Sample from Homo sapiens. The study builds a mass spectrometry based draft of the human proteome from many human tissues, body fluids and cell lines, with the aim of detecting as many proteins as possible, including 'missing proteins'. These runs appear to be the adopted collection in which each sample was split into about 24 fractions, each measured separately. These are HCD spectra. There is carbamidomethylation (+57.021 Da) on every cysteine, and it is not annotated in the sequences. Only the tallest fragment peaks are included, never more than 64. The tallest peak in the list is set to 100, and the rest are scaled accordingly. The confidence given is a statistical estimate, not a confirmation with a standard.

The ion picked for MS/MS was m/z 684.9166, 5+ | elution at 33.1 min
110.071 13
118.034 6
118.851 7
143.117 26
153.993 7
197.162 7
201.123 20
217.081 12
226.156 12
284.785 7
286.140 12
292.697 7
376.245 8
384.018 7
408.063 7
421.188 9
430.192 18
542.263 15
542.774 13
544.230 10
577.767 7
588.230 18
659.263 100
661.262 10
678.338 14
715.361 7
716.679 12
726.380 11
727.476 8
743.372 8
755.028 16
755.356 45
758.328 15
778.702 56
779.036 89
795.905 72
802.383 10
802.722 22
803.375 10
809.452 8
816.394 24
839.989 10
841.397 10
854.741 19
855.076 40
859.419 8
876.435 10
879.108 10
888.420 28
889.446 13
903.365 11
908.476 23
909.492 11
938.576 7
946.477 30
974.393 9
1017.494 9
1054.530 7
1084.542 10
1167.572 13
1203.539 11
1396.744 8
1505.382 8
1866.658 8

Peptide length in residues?
Number of residues: 32.

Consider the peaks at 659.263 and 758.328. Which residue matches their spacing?
Observed difference: 99.065. Matching residue: valine (V). Residue mass: 99.068.

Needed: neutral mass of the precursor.
From (m/z − 1.00728) × 5 we get 3419.547 Da.

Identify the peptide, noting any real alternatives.
AVDSGNDVTDIADDGCPKPPEIAHGYVEHSVR
Certainty: fairly confident, 90%
Could also be: none

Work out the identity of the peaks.
y6 = 726.38, y7 = 889.45, y8 = 946.48, y9++ = 542.26, y14++ = 795.91, y16++ = 908.48, y18+++ = 678.34, y19+++ = 716.68, y20+++ = 755.03, y21+++ = 778.70, y22+++ = 816.39, y23+++ = 854.74, y24+++ = 888.42, b3 = 286.14, b5 = 430.19, b6 = 544.23, b7 = 659.26, b8 = 758.33, b10 = 974.39, a2 = 143.12, VT internal = 201.12, TD internal = 217.08, PK internal = 226.16, Imm-H = 110.07, y21+++ isotope = 779.04, y23+++ isotope = 855.08

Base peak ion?
The peak at m/z 659.263 comes from b7, that is, the first 7 residues (AVDSGND), charge 1+.

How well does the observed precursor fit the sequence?
The calculated m/z is 684.9210, so the error is -6.5 ppm.

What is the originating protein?
Haptoglobin (HP, P00738), residues 18 to 49.

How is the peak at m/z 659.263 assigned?
The signal at m/z 659.263 corresponds to b7, namely the first 7 residues (AVDSGND), charge 1+.